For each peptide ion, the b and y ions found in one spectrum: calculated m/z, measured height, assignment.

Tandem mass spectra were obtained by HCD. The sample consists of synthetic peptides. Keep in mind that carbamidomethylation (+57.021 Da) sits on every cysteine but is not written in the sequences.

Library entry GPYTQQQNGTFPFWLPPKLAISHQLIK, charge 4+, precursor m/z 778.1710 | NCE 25
147.113 93 y1
155.081 95 b2
260.197 27 y2
318.145 73 b3
419.193 66 b4
547.251 46 b5
624.395 40 y11²⁺
630.045 558 y16³⁺
638.398 46 y5
672.922 819 y12²⁺
675.310 44 b6
679.068 121 y17³⁺
725.430 47 y6
729.464 244 y13²⁺
822.503 239 y14²⁺
870.448 72 b23³⁺
896.038 238 y15²⁺
944.564 999 y16²⁺
988.524 51 b26³⁺
1018.098 177 y17²⁺
1044.521 60 b18²⁺
1075.480 92 b10
1154.154 40 y20²⁺
1222.549 78 b11
1344.836 138 y12

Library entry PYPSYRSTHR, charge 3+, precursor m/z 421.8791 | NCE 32
175.119 272 y1
261.123 51 b2
312.178 10 y2
358.176 7 b3
410.215 27 y6²⁺
413.226 18 y3
445.208 8 b4
453.731 60 y7²⁺
500.258 36 y4
502.257 999 y8²⁺
583.789 232 y9²⁺

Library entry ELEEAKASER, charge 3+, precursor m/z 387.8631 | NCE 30
175.119 293 y1
196.100 8 y3²⁺
243.134 35 b2
295.666 191 y5²⁺
304.162 71 y2
331.185 265 y6²⁺
372.177 8 b3
391.194 386 y3
395.706 111 y7²⁺
460.228 283 y8²⁺
462.231 999 y4
494.235 7 b9²⁺
516.770 22 y9²⁺
590.326 188 y5
661.363 176 y6
790.405 28 y7

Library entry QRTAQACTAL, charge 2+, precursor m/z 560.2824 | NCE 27
132.102 304 y1
203.139 686 y2
285.167 117 b2
293.159 83 b5²⁺
304.187 261 y3
328.677 333 b6²⁺
386.215 17 b3
408.693 381 b7²⁺
457.252 157 b4
459.217 705 b8²⁺
464.217 222 y4
494.735 407 b9²⁺
535.254 85 y5
585.310 661 b5
656.347 999 b6
663.313 26 y6
816.378 850 b7
835.398 33 y8
917.426 900 b8
988.463 540 b9

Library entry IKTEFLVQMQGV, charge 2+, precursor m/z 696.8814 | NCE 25
118.086 112 y1
175.108 318 y2
242.186 139 b2
303.166 413 y3
434.207 393 y4
472.277 120 b4
480.282 180 b8²⁺
562.265 630 y5
609.831 161 b10²⁺
619.345 340 b5
638.342 322 b11²⁺
661.334 339 y6
732.429 505 b6
774.418 103 y7
831.497 999 b7
959.556 728 b8
1090.597 622 b9
1218.655 202 b10

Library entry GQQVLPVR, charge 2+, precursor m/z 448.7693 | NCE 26
175.119 78 y1
186.087 419 b2
242.666 13 y4²⁺
274.187 17 y2
314.146 227 b3
356.229 25 y6²⁺
371.240 659 y3
413.214 66 b4
484.324 624 y4
526.298 22 b5
583.393 651 y5
711.451 999 y6

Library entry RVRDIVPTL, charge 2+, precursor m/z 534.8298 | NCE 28
132.102 46 y1
233.150 47 y2
264.156 363 b4²⁺
320.698 32 b5²⁺
330.202 999 y3
370.232 459 b6²⁺
418.759 107 b7²⁺
429.271 50 y4
469.283 210 b8²⁺
527.305 470 b4
542.355 92 y5
640.389 33 b5
739.457 199 b6
912.551 34 y8

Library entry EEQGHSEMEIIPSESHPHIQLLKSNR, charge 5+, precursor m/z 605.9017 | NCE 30
175.119 17 y1
259.092 11 b2
376.194 12 y3
402.575 16 y10³⁺
448.262 10 y11³⁺
486.303 14 y8²⁺
504.289 55 y4
529.198 10 b9²⁺
549.297 69 y14³⁺
554.833 10 y9²⁺
581.648 999 y15³⁺
603.359 184 y10²⁺
617.373 39 y5
619.343 80 y16³⁺
671.889 16 y11²⁺
715.405 80 y12²⁺
730.457 30 y6
779.926 72 y13²⁺
823.442 192 y14²⁺
858.516 52 y7
861.443 43 y22³⁺
871.968 239 y15²⁺
928.346 15 b8
1057.389 96 b9
1170.473 69 b10
1205.711 42 y10